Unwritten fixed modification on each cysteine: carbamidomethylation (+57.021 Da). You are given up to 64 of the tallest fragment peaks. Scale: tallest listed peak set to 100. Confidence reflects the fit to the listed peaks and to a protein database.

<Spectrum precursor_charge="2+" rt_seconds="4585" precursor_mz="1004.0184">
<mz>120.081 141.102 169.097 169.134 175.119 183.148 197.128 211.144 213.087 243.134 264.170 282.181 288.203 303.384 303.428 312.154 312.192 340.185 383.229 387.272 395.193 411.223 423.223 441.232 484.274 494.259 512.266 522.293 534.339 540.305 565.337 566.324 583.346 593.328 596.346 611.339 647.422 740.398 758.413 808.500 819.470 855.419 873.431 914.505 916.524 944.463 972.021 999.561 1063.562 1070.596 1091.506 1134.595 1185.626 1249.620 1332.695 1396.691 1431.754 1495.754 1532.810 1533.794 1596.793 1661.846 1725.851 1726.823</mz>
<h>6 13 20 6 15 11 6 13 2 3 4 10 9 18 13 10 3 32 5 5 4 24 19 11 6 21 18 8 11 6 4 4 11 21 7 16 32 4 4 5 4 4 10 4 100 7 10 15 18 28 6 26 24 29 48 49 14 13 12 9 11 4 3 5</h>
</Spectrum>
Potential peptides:
#1 APLETVFDAM[Oxidation]PGDIFVLR (prob. 80%)
#2 APIETVFDAM[Oxidation]PGDLFVLR (prob. 15%)
Measured neutral mass: 2006.022 Da
Annotation under the best match:
- y8, 916.524
- y12, 1396.691
- y12-CH4SO, 1332.695
- int(PLE), 340.185
- y5, 647.422
- y11, 1249.620
- y10-CH4SO, 1070.596
- y10, 1134.595
- b4, 411.223
- y11-CH4SO, 1185.626
- b5-H2O, 494.259
- b6-H2O, 593.328
- b2, 169.097
- y9, 1063.562
- b5, 512.266
- b6, 611.339
- y9-CH4SO, 999.561
- y1, 175.119
- y13-CH4SO, 1431.754
- y13, 1495.754
- a2, 141.102
- int(PL), 211.144
- y14-CH4SO, 1532.810
- a6, 583.346
- y4, 534.339
- int(PL-CO), 183.148
- y14, 1596.793
- int(PLET), 441.232
- b3, 282.181
- parent-CH4SO^2+, 972.021
- b8, 873.431
- y2, 288.203
- b9, 944.463
- immonium F, 120.081
- a5, 484.274
- int(PLETV), 540.305
- b10, 1091.506
- a4, 383.229
- y3, 387.272
- b3-H2O, 264.170
- y15-CH4SO, 1661.846
- b8-H2O, 855.419
- y7, 819.470
- b7-H2O, 740.398
- b7, 758.413
- int(LE), 243.134
- y15, 1725.851

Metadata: The peptides come from proteins digested with trypsin. Which fragmentation method? HCD.